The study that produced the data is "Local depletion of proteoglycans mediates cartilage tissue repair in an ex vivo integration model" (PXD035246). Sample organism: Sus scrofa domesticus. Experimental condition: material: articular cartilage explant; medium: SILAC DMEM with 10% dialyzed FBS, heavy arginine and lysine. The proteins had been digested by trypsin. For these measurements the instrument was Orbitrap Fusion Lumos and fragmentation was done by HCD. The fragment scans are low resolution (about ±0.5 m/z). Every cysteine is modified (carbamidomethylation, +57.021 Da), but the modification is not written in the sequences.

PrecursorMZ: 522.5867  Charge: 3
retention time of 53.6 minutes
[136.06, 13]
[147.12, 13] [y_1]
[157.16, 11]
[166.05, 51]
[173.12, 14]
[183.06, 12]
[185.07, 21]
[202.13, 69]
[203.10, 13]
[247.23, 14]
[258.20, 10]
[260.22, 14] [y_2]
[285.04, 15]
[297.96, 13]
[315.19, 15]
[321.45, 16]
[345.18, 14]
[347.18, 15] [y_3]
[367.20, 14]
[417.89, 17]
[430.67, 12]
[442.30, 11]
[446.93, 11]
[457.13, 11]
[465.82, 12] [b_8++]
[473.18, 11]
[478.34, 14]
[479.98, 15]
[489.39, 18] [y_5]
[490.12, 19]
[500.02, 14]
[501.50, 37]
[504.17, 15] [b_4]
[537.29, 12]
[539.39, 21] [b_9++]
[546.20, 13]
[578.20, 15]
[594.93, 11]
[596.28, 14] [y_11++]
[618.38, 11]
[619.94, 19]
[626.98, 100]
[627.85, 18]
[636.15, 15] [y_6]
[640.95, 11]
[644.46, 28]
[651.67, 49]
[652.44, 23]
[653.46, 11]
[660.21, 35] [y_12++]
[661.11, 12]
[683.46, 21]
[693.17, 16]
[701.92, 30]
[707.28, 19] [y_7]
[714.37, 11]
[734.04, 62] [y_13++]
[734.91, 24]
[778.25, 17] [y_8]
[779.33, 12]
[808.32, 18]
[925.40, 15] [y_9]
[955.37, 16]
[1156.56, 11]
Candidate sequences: {"VM[Oxidation]QEHFAAM[Oxidation]AASLK": "99%"}
Modified residues: oxidation on M2 and oxidation on M9
Chemical formula: C67H108N18O21S2
Theoretical neutral mass: 1564.7378 Da
Mass error: +0.3 ppm
Matched intensity: 23%
Cleavages seen: 12 of 13
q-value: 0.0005